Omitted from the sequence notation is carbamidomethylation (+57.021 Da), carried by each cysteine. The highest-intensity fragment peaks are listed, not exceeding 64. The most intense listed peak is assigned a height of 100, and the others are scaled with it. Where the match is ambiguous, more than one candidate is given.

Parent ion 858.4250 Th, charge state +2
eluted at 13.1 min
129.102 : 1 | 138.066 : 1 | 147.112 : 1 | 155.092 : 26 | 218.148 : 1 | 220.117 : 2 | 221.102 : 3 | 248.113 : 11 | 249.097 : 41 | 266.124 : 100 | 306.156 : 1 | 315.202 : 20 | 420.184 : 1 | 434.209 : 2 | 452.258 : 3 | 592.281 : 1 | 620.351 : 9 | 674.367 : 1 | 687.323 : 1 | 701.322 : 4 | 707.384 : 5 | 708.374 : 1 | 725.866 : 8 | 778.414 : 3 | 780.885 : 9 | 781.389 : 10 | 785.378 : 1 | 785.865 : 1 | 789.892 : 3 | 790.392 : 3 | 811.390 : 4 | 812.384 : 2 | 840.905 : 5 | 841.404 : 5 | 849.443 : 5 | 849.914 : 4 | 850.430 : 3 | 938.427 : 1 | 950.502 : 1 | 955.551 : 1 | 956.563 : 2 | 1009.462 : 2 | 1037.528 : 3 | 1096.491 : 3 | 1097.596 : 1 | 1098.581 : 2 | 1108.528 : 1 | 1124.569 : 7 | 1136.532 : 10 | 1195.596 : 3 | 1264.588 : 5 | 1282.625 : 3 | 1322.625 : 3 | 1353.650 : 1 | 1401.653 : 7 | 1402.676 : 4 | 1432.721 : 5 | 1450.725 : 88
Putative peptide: HQPASASSTAASPAHPAK
Probability correct: 99%
Molecular formula: C72H114N24O25
Error: -1.9 ppm
Share of listed intensity explained: 82%
Cleavages seen: 16 of 17
Neutral mass: 1714.835 Da
Stretches of unproven order: P13-A14
Peak annotations: 129.102 y1-H2O, 147.112 y1, 218.148 y2, 248.113 b2-H2O, 249.097 b2-NH3, 266.124 b2, 306.156 internal PAH, 315.202 y3, 434.209 b4, 452.258 y4, 592.281 b6, 620.351 y6, 701.322 b15²⁺, 707.384 y7, 725.866 y16²⁺, 778.414 y8, 780.885 y17-H2O²⁺, 781.389 y17-NH3²⁺, 785.378 b17²⁺, 789.892 y17²⁺, 790.392 y17²⁺ M+1, 849.443 y9, 849.914 prec-NH3²⁺, 938.427 b10, 950.502 y10, 1009.462 b11, 1037.528 y11, 1096.491 b12, 1124.569 y12, 1195.596 y13, 1264.588 b14, 1282.625 y14, 1353.650 y15, 1401.653 b15, 1432.721 y16-H2O, 1450.725 y16

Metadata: The sample was taken from Homo sapiens. Conditions of this sample: strain: K562; treatment: none (nuclear proteome); extract: nuclear extract, FASP digest; method: label-free, SAX fractionation; fraction: SAX pH 11. The protein sample was treated with trypsin for digestion. Ion dissociation was performed by HCD.